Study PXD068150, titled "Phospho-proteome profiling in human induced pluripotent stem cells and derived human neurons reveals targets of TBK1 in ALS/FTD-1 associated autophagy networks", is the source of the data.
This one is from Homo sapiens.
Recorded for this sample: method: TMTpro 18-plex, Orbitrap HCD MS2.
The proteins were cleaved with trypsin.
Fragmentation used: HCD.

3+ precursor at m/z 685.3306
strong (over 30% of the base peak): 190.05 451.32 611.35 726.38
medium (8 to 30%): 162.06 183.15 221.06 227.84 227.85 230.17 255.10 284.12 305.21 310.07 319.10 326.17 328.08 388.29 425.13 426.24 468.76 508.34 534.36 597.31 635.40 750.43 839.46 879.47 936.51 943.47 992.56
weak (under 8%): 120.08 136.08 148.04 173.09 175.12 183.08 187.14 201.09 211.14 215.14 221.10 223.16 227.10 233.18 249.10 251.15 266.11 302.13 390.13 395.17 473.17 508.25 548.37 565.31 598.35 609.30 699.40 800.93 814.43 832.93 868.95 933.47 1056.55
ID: [Acetyl]-M[Oxidation]EATLEQHLEDTM[Oxidation]K[TMTpro], probability 99%
Modified residues: acetylation on the N-terminus, oxidation on M1, oxidation on M13 and a TMTpro tag on K14
Chemical formula: C79[13C]7H141N19[15N]2O32S2
Calculated mass: 2052.9668 Da
Intensity explained: 46%
Cleavages seen: 10 of 13
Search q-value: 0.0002
Source protein: Ragulator complex protein LAMTOR5 (LAMTOR5, O43504)
Position in protein: 1-14
Organism: Homo sapiens
Measured neutral mass: 2052.970 Da
Order taken from the database: T4-Q7
Peak identities: a(1) (162.06), b(1) (190.05), b(2)-CH4SO (255.10), internal EAT-H2O (284.12), internal EAT (302.13), intact tag (305.21), b(2) (319.10), b(3) (390.13), internal EQH (395.17), y(1) (451.32), b(4)-H2O (473.17), internal LEQH (508.25), y(2)-CH4SO (534.36), y(7)-CH4SO^2 (565.31), y(7)^2 (597.31), y(2) (598.35), y(3)-CH4SO (635.40), y(3) (699.40), y(4)-CH4SO (750.43), y(11)-CH4SO^2 (800.93), y(4) (814.43), y(11)^2 (832.93), y(5)-CH4SO (879.47), y(5) (943.47), y(6)-CH4SO (992.56), y(6) (1056.55)